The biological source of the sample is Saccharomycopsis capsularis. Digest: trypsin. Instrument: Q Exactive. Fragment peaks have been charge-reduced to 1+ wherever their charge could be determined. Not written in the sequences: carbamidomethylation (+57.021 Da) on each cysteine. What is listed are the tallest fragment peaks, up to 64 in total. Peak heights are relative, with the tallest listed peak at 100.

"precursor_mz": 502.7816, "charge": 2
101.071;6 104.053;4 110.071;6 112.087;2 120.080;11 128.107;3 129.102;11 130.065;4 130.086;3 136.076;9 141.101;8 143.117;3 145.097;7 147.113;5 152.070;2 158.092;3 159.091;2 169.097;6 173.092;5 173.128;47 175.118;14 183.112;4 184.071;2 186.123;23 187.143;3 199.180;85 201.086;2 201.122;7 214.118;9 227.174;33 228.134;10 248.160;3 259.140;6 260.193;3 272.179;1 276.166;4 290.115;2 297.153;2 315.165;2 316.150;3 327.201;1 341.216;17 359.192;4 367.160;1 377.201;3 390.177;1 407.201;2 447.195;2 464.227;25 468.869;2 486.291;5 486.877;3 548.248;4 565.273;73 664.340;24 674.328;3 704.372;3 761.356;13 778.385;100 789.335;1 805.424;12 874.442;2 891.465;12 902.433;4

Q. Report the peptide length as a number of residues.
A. Number of residues: 9.

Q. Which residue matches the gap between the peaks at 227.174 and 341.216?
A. The step is 114.042; asparagine (N) has residue mass 114.043 and matches it.

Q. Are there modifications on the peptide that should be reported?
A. No reportable modification.

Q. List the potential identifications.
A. LLNVTGMTR
Conf.: 0.99

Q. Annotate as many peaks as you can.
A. 104.053 -> imm. M, 112.087 -> imm. R-NH3, 158.092 -> y1-NH3, 173.128 -> internal VT-CO, 175.118 -> y1, 183.112 -> internal VT-H2O, 186.123 -> internal NV-CO, 199.180 -> a2, 201.122 -> internal VT, 214.118 -> internal NV, 227.174 -> b2, 228.134 -> internal LN, 259.140 -> y2-NH3, 276.166 -> y2, 290.115 -> internal TGM, 297.153 -> internal NVT-H2O, 315.165 -> internal NVT, 327.201 -> internal LNV, 341.216 -> b3, 390.177 -> y3-NH3, 407.201 -> y3, 447.195 -> y4-NH3, 464.227 -> y4, 548.248 -> y5-NH3, 565.273 -> y5, 664.340 -> y6, 761.356 -> y7-NH3, 778.385 -> y7, 874.442 -> y8-NH3, 891.465 -> y8

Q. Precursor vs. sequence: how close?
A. The calculated m/z is 502.7815, so the error is +0.2 ppm.